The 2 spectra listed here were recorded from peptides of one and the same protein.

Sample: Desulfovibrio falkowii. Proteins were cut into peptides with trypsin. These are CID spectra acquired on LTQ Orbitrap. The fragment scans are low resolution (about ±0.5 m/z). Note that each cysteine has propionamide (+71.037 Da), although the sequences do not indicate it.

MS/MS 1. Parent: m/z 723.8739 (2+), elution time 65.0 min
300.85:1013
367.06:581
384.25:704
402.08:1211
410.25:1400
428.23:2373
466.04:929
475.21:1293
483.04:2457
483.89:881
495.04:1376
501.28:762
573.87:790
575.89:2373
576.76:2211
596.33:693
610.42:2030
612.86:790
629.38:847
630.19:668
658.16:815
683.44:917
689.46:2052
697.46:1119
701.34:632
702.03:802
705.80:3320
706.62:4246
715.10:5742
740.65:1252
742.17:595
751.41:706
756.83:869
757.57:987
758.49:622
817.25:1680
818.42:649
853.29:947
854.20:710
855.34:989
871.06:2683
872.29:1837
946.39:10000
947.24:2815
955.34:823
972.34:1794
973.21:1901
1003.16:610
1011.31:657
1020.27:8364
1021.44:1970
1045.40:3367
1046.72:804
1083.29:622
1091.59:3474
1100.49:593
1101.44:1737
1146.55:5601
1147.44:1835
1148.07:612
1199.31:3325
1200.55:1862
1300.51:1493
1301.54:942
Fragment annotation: 946.39 (y9), 715.10 (prec-H2O(2+)), 1146.55 (y11), 1045.40 (y10), 1199.31 (b12), 947.24 (y9 iso1), 483.04 (b5-H2O), 689.46 (y7), 1147.44 (y11 iso1), 972.34 (b9), 817.25 (y8), 1300.51 (b13), 475.21 (y5), 402.08 (b4), 300.85 (b3), 853.29 (b8-H2O), 1301.54 (b13 iso1), 483.89 (b5-H2O iso1), 955.34 (b9-NH3), 573.87 (y11(2+)), 501.28 (b5), 384.25 (b4-H2O), 1011.31 (b10-H2O), 818.42 (y8 iso1), 1083.29 (b11-NH3), 1100.49 (b11)
Match: NGETVEQITGAVTK (99%)

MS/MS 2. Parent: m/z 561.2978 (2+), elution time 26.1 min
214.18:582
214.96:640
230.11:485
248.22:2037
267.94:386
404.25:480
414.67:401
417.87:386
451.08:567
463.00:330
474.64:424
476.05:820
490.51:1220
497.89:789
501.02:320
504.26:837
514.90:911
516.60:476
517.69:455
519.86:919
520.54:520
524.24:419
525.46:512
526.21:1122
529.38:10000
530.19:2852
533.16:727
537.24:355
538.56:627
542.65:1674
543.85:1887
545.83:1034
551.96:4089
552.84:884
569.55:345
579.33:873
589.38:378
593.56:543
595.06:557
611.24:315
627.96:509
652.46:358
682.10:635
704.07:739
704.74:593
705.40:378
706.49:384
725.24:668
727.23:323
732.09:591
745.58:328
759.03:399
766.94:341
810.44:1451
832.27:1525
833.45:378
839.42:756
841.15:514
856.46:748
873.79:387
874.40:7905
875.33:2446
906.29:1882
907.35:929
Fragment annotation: 874.40 (b8), 551.96 (prec-H2O(2+)), 875.33 (b8 iso1), 248.22 (y2), 832.27 (y7), 490.51 (y8(2+)), 476.05 (y4), 704.07 (y6), 533.16 (b5), 833.45 (y7 iso1)
Match: AAM(ox)KDLLDTK (99%)

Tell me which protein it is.
Thioredoxin (trxA, A0ABQ0E867).

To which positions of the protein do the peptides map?
NGETVEQITGAVTK (81-94), AAMKDLLDTK (95-104).

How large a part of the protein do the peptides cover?
Of 107 residues, they cover 24 (22%).